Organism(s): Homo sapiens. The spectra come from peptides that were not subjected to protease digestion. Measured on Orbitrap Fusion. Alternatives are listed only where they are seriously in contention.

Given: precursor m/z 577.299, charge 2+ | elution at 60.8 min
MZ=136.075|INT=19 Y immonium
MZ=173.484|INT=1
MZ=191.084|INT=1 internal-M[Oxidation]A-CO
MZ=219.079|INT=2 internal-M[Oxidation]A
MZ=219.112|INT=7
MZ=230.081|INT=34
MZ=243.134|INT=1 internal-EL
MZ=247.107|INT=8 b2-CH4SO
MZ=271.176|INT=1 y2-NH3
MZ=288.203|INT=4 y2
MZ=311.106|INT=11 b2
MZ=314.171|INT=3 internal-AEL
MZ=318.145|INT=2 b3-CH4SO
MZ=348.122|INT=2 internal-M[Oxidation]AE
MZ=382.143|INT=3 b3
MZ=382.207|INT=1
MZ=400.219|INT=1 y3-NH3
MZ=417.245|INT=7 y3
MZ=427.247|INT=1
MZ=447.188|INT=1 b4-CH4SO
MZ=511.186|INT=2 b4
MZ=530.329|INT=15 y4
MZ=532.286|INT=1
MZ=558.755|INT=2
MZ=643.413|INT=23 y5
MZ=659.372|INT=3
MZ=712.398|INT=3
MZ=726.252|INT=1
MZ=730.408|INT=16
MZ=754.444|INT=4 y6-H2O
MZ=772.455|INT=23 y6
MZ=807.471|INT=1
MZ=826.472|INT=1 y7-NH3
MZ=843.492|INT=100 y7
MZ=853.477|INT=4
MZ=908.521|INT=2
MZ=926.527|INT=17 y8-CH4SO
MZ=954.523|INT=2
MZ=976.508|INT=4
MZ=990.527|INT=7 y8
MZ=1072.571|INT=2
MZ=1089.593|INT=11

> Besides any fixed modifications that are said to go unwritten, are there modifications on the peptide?
Affirmative: oxidation on M2.

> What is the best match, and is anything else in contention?
YM[Oxidation]AELIERL
Confidence: 99%

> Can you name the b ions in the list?
b2, b3 and b4.

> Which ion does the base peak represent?
m/z 843.492: y7, the last 7 residues (AELIERL), charge 1+.

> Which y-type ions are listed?
y2, y3, y4, y5, y6, y7 and y8.